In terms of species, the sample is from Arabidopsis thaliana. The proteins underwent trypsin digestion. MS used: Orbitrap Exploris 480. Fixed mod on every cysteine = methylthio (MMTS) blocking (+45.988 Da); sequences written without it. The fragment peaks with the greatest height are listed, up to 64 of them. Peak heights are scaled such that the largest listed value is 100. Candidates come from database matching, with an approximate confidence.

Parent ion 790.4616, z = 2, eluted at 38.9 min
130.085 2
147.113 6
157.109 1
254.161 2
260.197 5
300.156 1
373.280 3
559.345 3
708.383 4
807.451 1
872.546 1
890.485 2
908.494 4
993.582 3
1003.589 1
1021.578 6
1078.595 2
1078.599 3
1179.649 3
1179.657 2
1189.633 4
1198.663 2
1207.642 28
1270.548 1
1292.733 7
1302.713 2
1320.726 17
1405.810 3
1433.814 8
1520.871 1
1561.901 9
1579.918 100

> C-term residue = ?
The residue is lysine (K).

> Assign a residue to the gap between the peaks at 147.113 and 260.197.
The residue matching the gap of 113.084 is leucine or isoleucine (L/I), residue mass 113.084.

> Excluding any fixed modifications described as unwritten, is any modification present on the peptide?
No, nothing to report.

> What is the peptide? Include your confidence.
{"RPKPGGDVTIGELLK": "very high"}

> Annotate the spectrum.
147.113: y1
260.197: y2
373.280: y3
559.345: y5
872.546: y8
1198.663: y12
254.161: b2
708.383: b7
807.451: b8
908.494: b9
1021.578: b10
1078.599: b11
1207.642: b12
1320.726: b13
1433.814: b14
130.085: y1-NH3
1405.810: y14-H2O
890.485: b9-H2O
1189.633: b12-H2O
1302.713: b13-H2O
993.582: a10
1179.649: a12
1292.733: a13
1579.918: parent
300.156: internal IGE

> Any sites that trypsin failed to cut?
No site was missed.